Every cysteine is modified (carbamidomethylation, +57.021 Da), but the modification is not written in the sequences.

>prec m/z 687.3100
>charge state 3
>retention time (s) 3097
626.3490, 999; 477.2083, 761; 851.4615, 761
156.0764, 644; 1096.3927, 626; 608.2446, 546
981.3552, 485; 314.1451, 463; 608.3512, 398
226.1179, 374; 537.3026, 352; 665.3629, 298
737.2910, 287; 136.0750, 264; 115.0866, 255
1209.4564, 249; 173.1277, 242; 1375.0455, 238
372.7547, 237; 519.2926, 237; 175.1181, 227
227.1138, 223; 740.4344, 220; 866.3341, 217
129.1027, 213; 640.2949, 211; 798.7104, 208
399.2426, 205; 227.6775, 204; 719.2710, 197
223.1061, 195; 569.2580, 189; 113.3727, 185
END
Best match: APLTATAPQLDDEEMYSAH
Probability: 99%
Modifications: none
Calculated mass: 2058.9204 Da
Precursor mass error: -5.9 ppm
Intensity explained: 63%
Protein match: Marginal zone B- and B1-cell-specific protein (MZB1, Q8WU39)
Protein positions: 25-43
Neutral mass: 2058.908 Da
Residues the ladder does not order: A1-A7, P8-Q9
Peak assignments:
* 136.0750 = Y immonium
* 156.0764 = y1
* 226.1179 = PQ internal
* 227.1138 = y2
* 314.1451 = y3
* 477.2083 = y4
* 537.3026 = b6-H2O
* 569.2580 = PQLDD internal
* 608.2446 = y5
* 626.3490 = b7
* 737.2910 = y6
* 851.4615 = b9
* 866.3341 = y7
* 981.3552 = y8
* 1096.3927 = y9

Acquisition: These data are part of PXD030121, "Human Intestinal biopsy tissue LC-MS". The sample is from Homo sapiens. The protease here was trypsin. The mass spectrometer used was Orbitrap Exploris 480, with HCD as the fragmentation method.